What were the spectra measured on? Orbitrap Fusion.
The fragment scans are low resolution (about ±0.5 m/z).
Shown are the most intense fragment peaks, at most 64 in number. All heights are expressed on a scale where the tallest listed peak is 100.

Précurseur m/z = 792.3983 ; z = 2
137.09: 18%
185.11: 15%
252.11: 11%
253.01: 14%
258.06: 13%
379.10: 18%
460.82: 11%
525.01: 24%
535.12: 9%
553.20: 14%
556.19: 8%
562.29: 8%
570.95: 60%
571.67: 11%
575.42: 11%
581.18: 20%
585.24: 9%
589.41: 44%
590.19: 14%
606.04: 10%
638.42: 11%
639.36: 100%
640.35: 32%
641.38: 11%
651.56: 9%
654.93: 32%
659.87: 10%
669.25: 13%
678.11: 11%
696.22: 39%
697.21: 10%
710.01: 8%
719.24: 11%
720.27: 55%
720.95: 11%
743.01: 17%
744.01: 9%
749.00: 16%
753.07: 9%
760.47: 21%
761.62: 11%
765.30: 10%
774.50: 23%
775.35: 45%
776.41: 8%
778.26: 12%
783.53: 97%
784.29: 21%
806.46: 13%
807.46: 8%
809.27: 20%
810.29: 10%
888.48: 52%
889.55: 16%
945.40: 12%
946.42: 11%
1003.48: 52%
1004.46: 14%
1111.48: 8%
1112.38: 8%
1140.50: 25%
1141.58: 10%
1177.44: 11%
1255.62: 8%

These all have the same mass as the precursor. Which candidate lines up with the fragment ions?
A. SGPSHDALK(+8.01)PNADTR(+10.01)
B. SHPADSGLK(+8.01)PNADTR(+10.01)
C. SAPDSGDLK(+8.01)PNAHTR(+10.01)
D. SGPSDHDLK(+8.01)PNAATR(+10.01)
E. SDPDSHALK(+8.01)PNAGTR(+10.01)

(D)
Looking at matched b and y ions, we get 8 for A, 4 for B, 5 for C, 14 for D and 7 for E.

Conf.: 0.99
Peak annotations:
185.11 → y1
553.20 → a6
570.95 → y10^2
581.18 → b6
639.36 → y6
640.35 → y6 13C
678.11 → b7-H2O
696.22 → b7
697.21 → b7 13C
720.27 → y13^2
749.00 → y14^2
775.35 → y7
776.41 → y7 13C
783.53 → parent-H2O^2
809.27 → b8
810.29 → b8 13C
888.48 → y8
889.55 → y8 13C
945.40 → b9
1003.48 → y9
1004.46 → y9 13C
1140.50 → y10
1141.58 → y10 13C
1255.62 → y11